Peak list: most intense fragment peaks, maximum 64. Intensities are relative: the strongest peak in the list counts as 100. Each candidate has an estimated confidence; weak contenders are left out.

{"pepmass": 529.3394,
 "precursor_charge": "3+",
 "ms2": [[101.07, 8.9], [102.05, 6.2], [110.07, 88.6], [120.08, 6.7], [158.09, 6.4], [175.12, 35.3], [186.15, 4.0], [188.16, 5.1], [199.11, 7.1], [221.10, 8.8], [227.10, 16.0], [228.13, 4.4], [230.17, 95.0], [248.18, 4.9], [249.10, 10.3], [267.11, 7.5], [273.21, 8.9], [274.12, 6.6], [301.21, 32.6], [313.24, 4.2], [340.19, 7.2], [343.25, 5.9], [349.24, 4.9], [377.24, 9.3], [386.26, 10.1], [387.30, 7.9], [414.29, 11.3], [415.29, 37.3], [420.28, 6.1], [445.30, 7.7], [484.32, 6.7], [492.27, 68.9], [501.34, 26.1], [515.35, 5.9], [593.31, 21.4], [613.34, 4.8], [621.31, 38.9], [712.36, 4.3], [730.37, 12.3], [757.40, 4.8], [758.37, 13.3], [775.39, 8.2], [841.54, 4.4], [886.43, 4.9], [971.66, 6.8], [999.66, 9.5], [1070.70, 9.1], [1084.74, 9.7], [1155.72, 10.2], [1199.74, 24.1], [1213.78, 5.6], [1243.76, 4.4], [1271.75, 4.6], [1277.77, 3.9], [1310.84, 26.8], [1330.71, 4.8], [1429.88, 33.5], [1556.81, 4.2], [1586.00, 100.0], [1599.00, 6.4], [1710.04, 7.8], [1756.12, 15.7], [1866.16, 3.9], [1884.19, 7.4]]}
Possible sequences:
  [TMT6plex]-LK[TMT6plex]GLEAEVLR | 0.90
Formula: C66[13C]8H130N16[15N]2O19
Calculated monoisotopic mass: 1584.9969 Da
Mass error: -0.3 ppm
Share of listed intensity explained: 30%
From protein: Myosin-14 (MYH14, Q7Z406)
Protein's organism: Homo sapiens
Neutral mass: 1584.996 Da
Residues the ladder does not order: K2-E5, V8-L9
Annotated peaks: 102.05: E immonium, 158.09: y1-17, 175.12: y1, 230.17: intact tag, 343.25: b1, 971.66: a5, 999.66: b5, 1070.70: b6, 1199.74: b7, 1243.76: y9, 1586.00: p

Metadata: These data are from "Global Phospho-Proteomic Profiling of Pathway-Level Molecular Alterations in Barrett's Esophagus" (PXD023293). The biological source of the sample is Homo sapiens. Sample details: material: esophageal biopsy; multiplexed: Barrett's esophagus, paired adjacent normal and non-Barrett's control biopsies. Protein digestion was performed with trypsin. Analysis was carried out on Q Exactive HF-X. Multiply charged fragments may be listed at their singly charged m/z, since the data were charge-deconvoluted.